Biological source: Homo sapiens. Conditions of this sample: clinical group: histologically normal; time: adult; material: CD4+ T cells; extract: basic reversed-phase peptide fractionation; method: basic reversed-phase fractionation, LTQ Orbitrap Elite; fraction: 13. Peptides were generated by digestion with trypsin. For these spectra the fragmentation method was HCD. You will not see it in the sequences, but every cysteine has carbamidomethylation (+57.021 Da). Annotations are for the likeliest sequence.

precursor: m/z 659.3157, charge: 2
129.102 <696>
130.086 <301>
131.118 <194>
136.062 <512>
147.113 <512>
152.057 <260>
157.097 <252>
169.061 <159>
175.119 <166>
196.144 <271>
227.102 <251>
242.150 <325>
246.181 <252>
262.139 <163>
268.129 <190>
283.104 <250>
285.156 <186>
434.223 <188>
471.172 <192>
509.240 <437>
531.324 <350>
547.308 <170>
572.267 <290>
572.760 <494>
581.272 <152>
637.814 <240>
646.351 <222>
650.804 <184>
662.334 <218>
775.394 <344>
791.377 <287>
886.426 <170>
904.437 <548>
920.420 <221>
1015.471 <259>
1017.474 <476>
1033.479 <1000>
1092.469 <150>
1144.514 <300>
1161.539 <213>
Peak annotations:
147.11,y(1)
246.18,y(2)
531.32,y(4)
646.35,y(5)
775.39,y(6)
904.44,y(7)
1033.48,y(8)
1161.54,y(9)
581.27,y(9)++
157.10,b(1)
285.16,b(2)
130.09,y(1)-NH3
886.43,y(7)-H2O
1015.47,y(8)-H2O
1144.51,y(9)-NH3
572.27,y(9)-H2O++
572.76,y(9)-NH3++
268.13,b(2)-NH3
129.10,a(1)
650.80,parent-NH3++
Rank 1: [Carbamyl]-LQEEEDREVK, 99%
Precursor error: -3.0 ppm | Backbone bonds with an ion: 8 of 9 | Species: Homo sapiens